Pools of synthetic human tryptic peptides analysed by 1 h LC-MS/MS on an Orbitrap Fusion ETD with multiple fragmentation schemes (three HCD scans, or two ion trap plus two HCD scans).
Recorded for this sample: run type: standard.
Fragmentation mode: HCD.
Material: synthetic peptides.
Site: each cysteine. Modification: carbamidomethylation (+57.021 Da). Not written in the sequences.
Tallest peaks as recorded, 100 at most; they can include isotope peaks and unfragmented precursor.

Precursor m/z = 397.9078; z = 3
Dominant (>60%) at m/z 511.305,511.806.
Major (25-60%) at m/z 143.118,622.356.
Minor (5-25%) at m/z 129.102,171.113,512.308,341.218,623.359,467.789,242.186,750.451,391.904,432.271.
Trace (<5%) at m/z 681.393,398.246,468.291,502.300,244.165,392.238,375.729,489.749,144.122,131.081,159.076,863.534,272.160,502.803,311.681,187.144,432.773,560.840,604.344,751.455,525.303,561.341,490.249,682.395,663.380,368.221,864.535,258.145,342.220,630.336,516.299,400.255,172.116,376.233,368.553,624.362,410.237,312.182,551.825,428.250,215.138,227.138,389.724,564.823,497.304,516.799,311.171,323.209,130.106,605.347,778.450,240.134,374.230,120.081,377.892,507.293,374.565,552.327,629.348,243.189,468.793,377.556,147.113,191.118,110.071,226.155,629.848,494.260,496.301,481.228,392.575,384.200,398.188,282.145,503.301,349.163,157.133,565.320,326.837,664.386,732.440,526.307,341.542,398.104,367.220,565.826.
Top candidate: AVSALKPPSPPK
Certainty: very strong
PTMs: none
Molecular formula: C55H94N14O15
Monoisotopic mass: 1190.7023 Da
Bond coverage: 11 of 11
Observed mass: 1190.702 Da
Labelled peaks:
511.305,y10 2+
511.806,y10 2+ 13C
143.118,a2
622.356,y6
129.102,y1-H2O
171.113,b2
512.308,y10 2+ 13C2
341.218,y3
623.359,y6 13C
467.789,y9 2+
242.186,internal LK
750.451,y7
391.904,p-H2O 3+
432.271,y8 2+
468.291,y9 2+ 13C
502.300,y10-H2O 2+
244.165,y2
392.238,p-H2O 3+ 13C
375.729,y7 2+
144.122,a2 13C
131.081,internal SA-CO
159.076,internal SA
863.534,y8
272.160,internal SAL
502.803,y10-H2O 2+ 13C
311.681,y6 2+
432.773,y8 2+ 13C
560.840,y11 2+
604.344,y6-H2O
751.455,y7 13C
525.303,y5
561.341,y11 2+ 13C
864.535,y8 13C
258.145,b3
342.220,y3 13C
400.255,internal SALK
172.116,b2 13C
376.233,y7 2+ 13C
624.362,y6 13C2
410.237,y4-H2O
312.182,y6 2+ 13C
428.250,y4
227.138,y2-NH3
311.171,b4-H2O
323.209,y3-H2O
130.106,y1-H2O 13C
605.347,y6-H2O 13C
240.134,b3-H2O
374.230,y11 3+
507.293,y5-H2O
374.565,y11 3+ 13C
243.189,internal LK 13C
468.793,y9 2+ 13C2
147.113,y1
226.155,y2-H2O
392.575,p-H2O 3+ 13C2
282.145,internal PPS
503.301,y10-H2O 2+ 13C2
732.440,y7-H2O
526.307,y5 13C
367.220,y7-NH3 2+